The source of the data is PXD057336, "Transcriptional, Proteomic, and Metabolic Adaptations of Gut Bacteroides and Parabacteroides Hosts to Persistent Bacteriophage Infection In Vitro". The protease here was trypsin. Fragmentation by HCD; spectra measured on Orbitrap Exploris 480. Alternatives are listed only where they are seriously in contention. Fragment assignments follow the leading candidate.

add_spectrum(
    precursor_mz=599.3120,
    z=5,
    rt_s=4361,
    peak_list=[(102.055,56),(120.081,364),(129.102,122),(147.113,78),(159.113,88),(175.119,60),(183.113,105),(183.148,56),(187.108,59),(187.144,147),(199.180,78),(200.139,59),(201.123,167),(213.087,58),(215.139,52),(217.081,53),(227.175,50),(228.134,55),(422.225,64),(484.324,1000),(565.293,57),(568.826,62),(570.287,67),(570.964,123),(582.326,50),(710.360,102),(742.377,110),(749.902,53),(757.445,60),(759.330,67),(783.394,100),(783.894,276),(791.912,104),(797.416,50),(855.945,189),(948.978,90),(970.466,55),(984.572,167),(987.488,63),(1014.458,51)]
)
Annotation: 102.055 -> E immonium, 120.081 -> F immonium, 129.102 -> y1-H2O+, 147.113 -> y1+, 568.826 -> y10++, 570.287 -> b6+, 570.964 -> y15+++, 749.902 -> y13++, 797.416 -> b8+, 855.945 -> y15++, 948.978 -> y17++
Best candidate: AQGVDVINLSVGEPDFNTPDHIKEAAKK (confidence 0.90)
Molecular formula: C131H210N36O44 | Backbone bonds with an ion: 7 of 27 | Order not fixed by the main ion series: A1-V6, I7-N8, L9-V11, G12-E13, P14-D15, F16-T18, P19-K27